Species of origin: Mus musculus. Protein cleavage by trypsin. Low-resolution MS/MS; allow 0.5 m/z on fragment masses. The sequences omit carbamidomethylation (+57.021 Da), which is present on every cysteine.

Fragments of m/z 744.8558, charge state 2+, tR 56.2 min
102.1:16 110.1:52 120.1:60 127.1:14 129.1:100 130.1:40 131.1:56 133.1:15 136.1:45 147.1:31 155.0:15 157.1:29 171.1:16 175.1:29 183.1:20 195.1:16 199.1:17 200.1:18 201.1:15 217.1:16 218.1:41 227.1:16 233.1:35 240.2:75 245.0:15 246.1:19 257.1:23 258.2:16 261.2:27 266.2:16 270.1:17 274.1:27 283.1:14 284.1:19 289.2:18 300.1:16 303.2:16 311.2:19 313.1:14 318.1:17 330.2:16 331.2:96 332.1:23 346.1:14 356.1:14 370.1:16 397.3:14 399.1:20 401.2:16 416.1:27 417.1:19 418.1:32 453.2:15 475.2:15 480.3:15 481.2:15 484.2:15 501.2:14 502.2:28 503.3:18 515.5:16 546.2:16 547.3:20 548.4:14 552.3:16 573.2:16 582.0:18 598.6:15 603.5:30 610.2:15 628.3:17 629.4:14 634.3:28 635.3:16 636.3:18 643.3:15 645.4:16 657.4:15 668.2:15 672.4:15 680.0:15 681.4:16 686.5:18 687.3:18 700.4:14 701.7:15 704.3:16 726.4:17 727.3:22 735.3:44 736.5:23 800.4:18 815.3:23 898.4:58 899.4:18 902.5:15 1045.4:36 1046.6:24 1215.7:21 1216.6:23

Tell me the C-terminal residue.
Lysine, i.e. K.

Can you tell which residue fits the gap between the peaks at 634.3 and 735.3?
The gap equals 101.0 and corresponds to threonine (T), which has a residue mass of 101.0.

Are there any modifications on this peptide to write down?
No, none to report.

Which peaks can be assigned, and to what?
129.1 = y1-H2O; 331.2 = b3; 120.1 = Imm-F; 898.4 = y8; 136.1 = Imm-Y; 735.3 = y7; 218.1 = y2; 1045.4 = y9; 418.1 = y4; 147.1 = y1; 634.3 = y6; 416.1 = a4; 274.1 = b2; 1046.6 = y9 isotope; 736.5 = y7 isotope; 1215.7 = y11; 547.3 = y5; 246.1 = a2; 200.1 = y2-H2O; 289.2 = y3; 899.4 = y8 isotope; 303.2 = a3; 401.2 = y4-NH3; 313.1 = b3-H2O

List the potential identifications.
LCGLFYTSEEAAK
Confidence: confident, 99%

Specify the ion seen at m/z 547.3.
Ion y5 is the peak at m/z 547.3: the last 5 residues (EEAAK), charge 1+.

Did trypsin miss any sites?
Count: 0.